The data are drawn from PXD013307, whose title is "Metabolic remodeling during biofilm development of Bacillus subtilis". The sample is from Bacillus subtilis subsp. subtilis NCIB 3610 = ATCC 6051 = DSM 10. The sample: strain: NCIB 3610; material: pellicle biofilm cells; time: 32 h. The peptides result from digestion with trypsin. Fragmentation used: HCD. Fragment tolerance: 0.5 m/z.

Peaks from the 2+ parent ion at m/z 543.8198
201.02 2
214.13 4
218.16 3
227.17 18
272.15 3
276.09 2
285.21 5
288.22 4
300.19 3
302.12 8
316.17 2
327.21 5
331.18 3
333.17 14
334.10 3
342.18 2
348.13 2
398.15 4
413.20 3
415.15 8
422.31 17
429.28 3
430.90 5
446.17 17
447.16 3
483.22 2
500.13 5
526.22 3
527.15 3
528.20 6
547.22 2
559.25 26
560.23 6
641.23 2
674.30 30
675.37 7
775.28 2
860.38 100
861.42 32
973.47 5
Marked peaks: 276.09 y2+, 333.17 y3+, 446.17 y4+, 559.25 y5+, 674.30 y6+, 860.38 y7+, 973.47 y8+, 227.17 b2+, 413.20 b3+, 528.20 b4+, 641.23 b5+, 316.17 y3-NH3+, 447.16 y4+ 13C, 560.23 y5+ 13C, 675.37 y6+ 13C, 861.42 y7+ 13C
Best match: LIWDLIGTR
How sure: 99%
Also possible: none in contention
PTMs: none | Elemental formula: C51H83N13O13 | Theoretical neutral mass: 1085.6233 Da | Precursor error: +1.6 ppm | Intensity explained: 73% | Backbone bonds with an ion: 7 of 8 | From protein: Uncharacterized protein YwfO (ywfO, P39651) | Protein's organism: Bacillus subtilis | Precursor neutral mass: 1085.625 Da | Residues whose order the peaks leave open: T8-R9